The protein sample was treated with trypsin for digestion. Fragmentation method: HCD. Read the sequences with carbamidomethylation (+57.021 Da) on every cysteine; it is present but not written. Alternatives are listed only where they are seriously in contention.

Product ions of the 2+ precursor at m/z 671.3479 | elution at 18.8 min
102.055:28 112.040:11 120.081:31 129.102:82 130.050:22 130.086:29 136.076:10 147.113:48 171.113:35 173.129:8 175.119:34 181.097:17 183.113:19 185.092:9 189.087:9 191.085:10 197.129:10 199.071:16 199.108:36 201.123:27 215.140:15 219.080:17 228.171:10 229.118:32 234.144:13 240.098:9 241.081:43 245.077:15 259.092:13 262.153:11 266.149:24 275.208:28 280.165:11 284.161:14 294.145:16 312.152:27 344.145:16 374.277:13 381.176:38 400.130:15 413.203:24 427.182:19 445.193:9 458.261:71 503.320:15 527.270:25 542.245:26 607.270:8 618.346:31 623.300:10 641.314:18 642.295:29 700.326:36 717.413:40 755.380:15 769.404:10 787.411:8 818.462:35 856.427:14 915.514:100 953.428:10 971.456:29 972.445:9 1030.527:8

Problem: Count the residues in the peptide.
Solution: 12 residues long.

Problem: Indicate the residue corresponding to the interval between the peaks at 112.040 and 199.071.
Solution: They sit 87.031 apart, and that matches serine (S) (residue mass 87.032).

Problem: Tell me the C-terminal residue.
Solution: Lysine (K)

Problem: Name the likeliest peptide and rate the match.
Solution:
1. (-17.03)-QSLDPTVDEVKK: 0.99

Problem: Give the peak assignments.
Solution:
102.055 immonium E
112.040 b(1)
129.102 y(1)-H2O
130.086 y(1)-NH3
147.113 y(1)
199.071 b(2)
275.208 y(2)
284.161 a(3)
294.145 b(3)-H2O
312.152 b(3)
344.145 int(VDE)
374.277 y(3)
413.203 int(SLDP)
427.182 b(4)
445.193 int(TVDE)
458.261 y(8)^2
503.320 y(4)
542.245 int(PTVDE)
607.270 b(6)-H2O
618.346 y(5)
641.314 int(PTVDEV)
717.413 y(6)
818.462 y(7)
915.514 y(8)

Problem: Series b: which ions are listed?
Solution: b1, b2, b3 and b4.

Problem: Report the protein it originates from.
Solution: Regulatory-associated protein of mTOR (RPTOR, Q8N122), residues 121 to 132.